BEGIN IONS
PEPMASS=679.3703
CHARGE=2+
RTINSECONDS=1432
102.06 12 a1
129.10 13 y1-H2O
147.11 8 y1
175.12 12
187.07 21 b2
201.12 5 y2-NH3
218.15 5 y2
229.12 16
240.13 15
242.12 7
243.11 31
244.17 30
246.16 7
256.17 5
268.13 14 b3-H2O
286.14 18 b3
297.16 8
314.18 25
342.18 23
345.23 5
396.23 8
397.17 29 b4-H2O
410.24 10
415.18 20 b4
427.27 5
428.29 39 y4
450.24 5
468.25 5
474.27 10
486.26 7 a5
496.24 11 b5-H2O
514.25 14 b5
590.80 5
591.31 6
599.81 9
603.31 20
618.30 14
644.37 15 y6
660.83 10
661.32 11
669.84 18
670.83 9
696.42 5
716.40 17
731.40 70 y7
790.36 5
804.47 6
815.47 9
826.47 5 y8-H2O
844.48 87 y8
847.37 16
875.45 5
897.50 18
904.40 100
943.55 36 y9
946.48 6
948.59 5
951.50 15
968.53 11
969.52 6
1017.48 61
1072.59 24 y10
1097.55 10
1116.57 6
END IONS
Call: EGVEVISSEPLAK (0.99)
PTMs: none; Molecular formula: C59H100N14O22; Precursor mass error: +9.1 ppm; Explained intensity: 42%; Cleavages seen: 9 of 12; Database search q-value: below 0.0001; Protein match: Redox-sensing transcriptional repressor Rex (rex, Q72DL3); Protein positions: 30-42; Species: Nitratidesulfovibrio vulgaris; Residues the ladder does not order: E1-G2, S8-E9, P10-L11
Apparently also in the isolation window: AGNVIGGGDWAADR (2+), giving y1 at 175.12, b3 at 243.11, b4 at 342.18, y5 at 618.30, y7 at 790.36, y8 at 847.37, y9 at 904.40, y10 at 1017.48

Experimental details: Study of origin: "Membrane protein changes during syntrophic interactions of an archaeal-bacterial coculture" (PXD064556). The study covers Nitratidesulfovibrio vulgaris str. Hildenborough and Methanococcus maripaludis S2. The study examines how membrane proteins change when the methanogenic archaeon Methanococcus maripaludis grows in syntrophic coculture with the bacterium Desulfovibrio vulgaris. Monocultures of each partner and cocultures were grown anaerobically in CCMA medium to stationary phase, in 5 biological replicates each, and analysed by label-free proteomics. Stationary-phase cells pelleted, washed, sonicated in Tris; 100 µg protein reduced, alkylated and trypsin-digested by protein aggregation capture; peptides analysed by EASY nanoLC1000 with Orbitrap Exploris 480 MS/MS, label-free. The proteins had been digested by trypsin. Fragmentation: HCD; instrument: Orbitrap Exploris 480.